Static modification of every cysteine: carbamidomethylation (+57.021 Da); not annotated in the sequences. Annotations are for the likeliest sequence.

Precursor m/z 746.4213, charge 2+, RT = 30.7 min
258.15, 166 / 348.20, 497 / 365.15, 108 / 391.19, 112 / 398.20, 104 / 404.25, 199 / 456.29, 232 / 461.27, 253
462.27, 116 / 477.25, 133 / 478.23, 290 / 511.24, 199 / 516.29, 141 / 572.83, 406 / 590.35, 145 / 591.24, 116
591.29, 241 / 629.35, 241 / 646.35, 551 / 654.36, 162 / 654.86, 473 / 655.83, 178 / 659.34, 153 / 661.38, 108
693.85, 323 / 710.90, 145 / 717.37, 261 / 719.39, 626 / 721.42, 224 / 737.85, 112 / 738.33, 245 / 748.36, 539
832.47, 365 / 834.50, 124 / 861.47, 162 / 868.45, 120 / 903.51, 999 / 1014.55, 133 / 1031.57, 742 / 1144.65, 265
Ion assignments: 903.51 y8; 1031.57 y9; 719.39 y6; 348.20 b3; 572.83 y10^2; 832.47 y7; 1144.65 y10; 461.27 b4; 404.25 y3; 258.15 y2-H2O; 654.36 y11^2; 710.90 y12^2; 516.29 y9^2; 1014.55 y9-NH3
Best hit: AIYLQAIVTDKEK (prob. 99%)
Chemical formula: C68H114N16O21; Theoretical neutral mass: 1490.8344 Da; Explained intensity: 48%; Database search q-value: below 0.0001; Precursor neutral mass: 1490.828 Da; Residues whose order the peaks leave open: V8-D10, K11-K13

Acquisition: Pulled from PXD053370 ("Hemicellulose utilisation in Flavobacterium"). The specimen is from Flavobacterium sp. F52. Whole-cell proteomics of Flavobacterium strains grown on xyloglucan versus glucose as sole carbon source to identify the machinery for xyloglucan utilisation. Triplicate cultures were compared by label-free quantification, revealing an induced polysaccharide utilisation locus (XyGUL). Sample details: strain: DSM2064 (UW101); material: whole cells; medium: minimal A medium with glucose. The digestion used trypsin. Data acquired on Orbitrap Fusion.